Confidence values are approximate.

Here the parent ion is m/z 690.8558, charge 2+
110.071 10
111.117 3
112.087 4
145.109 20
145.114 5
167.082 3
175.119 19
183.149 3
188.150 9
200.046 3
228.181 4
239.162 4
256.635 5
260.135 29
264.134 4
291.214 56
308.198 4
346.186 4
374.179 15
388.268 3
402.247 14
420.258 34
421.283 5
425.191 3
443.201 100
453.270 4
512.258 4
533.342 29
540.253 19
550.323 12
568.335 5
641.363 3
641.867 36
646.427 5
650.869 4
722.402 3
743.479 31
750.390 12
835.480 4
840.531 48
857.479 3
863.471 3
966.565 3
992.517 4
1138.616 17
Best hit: (+144.10)-DGGS(+79.97)PPLLEK(+144.10)
Probability correct: 99%
Modified residues: an iTRAQ 4-plex tag on the N-terminus, phosphorylation on S4 and an iTRAQ 4-plex tag on K10
Formula: C52[13C]6H98N13[15N]2O21P
Share of listed intensity explained: 79%
Bonds covered: 8 of 9
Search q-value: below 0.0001
Protein: BCL-6 corepressor (Bcor, Q8CGN4)
Species: Mus musculus
Order taken from the database: none
Fragment annotation:
- y1, 291.214
- y2, 420.258
- y3, 533.342
- y4, 646.427
- y5, 743.479
- y6, 840.531
- b1, 260.135
- b3, 374.179
- y2-18, 402.247
- y8-98, 966.565
- b4-98, 443.201
- b5-98, 540.253
- b7-98, 750.390
- b8-98, 863.471
- b9-98, 992.517
- a3, 346.186
- p-98^2, 641.867
- int PPL, 308.198
- int PPLL, 421.283
- int PLLE, 453.270
- int PPLLE, 550.323
- intact tag, 145.109

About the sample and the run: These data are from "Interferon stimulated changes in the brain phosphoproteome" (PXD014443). Sample organism: Mus musculus. The peptides come from proteins digested with trypsin. The experiment used Q Exactive as its mass spectrometer.